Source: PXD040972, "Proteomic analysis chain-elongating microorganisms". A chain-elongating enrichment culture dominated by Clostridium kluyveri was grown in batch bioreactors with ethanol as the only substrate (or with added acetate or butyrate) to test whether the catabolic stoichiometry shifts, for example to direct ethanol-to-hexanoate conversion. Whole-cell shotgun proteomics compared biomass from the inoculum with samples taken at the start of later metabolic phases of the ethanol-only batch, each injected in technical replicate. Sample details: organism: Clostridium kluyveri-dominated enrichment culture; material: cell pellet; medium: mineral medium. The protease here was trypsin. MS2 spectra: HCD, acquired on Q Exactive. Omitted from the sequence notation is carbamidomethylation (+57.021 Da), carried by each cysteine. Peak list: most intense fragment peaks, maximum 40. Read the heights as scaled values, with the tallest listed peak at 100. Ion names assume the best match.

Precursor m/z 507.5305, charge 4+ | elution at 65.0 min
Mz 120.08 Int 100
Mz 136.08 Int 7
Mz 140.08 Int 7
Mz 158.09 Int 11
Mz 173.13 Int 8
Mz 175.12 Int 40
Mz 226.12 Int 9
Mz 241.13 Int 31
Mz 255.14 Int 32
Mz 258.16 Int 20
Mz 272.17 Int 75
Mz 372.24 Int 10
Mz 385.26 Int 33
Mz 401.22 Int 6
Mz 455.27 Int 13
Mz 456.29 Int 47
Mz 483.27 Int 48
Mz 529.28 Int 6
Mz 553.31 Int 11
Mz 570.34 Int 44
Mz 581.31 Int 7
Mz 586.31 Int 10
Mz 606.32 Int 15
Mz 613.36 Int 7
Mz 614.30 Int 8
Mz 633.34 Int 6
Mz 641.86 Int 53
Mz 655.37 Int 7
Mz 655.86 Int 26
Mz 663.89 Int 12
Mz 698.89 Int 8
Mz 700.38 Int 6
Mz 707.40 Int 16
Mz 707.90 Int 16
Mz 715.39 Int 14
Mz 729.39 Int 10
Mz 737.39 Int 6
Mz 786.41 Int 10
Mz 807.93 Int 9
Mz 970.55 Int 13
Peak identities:
- y1, 175.12
- y2, 272.17
- y3, 385.26
- y4, 456.29
- y5, 570.34
- y9, 970.55
- y11++, 613.36
- y12++, 663.89
- y13++, 707.40
- b2, 258.16
- b4, 483.27
- b5, 614.30
- b9++, 529.28
- b11++, 606.32
- b12++, 655.86
- b13++, 729.39
- b14++, 786.41
- y1-NH3, 158.09
- y2-NH3, 255.14
- y5-NH3, 553.31
- y6-NH3, 700.38
- y12-NH3++, 655.37
- y13-NH3++, 698.89
- b2-NH3, 241.13
- a4, 455.27
- a5, 586.31
- internal-PQ, 226.12
- internal-PGVF, 401.22
- immonium F, 120.08
- y13++ M+1, 707.90
Putative peptide: TRPQMSTVRPGVFNALPR
Conf.: 0.99
Mods: none | Molecular formula: C88H147N29O24S | Calculated mass: 2026.0894 Da | Precursor error: +1.7 ppm | Share of listed intensity explained: 85% | Bonds covered: 13 of 17 | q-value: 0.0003 | Precursor neutral mass: 2026.093 Da | Stretches of unproven order: T1-R2, P3-Q4, V8-R9, P10-G11